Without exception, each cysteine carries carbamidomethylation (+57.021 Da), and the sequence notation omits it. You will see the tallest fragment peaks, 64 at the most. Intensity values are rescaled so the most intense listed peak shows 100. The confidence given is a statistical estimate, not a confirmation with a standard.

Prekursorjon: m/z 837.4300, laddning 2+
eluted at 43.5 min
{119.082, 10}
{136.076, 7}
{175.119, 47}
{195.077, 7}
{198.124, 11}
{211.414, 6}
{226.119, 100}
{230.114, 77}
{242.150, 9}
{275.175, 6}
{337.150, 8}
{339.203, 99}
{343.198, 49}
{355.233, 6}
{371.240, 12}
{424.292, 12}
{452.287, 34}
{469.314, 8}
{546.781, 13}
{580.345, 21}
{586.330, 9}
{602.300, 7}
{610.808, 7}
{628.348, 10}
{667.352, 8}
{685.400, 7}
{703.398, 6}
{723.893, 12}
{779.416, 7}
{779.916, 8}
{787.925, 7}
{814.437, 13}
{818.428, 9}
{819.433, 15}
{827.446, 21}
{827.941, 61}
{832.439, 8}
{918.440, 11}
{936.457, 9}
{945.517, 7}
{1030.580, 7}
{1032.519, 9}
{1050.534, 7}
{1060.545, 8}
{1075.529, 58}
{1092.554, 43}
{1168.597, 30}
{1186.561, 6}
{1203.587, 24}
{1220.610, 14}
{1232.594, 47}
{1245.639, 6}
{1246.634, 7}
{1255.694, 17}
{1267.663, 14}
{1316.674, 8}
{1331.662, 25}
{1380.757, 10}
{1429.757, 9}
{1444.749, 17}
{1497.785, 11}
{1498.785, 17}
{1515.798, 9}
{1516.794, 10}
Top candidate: TQLVGDDLM[+15.9949]VTNPVR 0.99
Mods: oxidation on M9; Elemental formula: C70H120N20O25S; Calculated mass: 1672.8454 Da; Share of listed intensity explained: 31%; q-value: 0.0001; Species: Synechocystis sp.; Residues the ladder does not order: T1-Q2, G5-D6, T11-N12, P13-V14
Assigned peaks:
  230.114 b2
  343.198 b3
  175.119 y1
  1232.594 y11
  1168.597 y11-CH4SO
  1331.662 y12
  1444.749 y13
  1267.663 y12-CH4SO
  371.240 y3
  1380.757 y13-CH4SO
  586.330 y5
  1060.545 y9
  832.439 y7
  685.400 y6
  945.517 y8

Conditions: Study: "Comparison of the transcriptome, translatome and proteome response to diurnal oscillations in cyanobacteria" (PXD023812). Biological source: Synechocystis sp. PCC 6803 substr. GT-I. The sample: strain: PCC 6803 substrain GT-I; material: cells; medium: BG-11; setting: turbidostat photobioreactor, artificial day-night light regime, 7% CO2. The protease used was trypsin. Instrument: Q Exactive HF (fragmentation by HCD).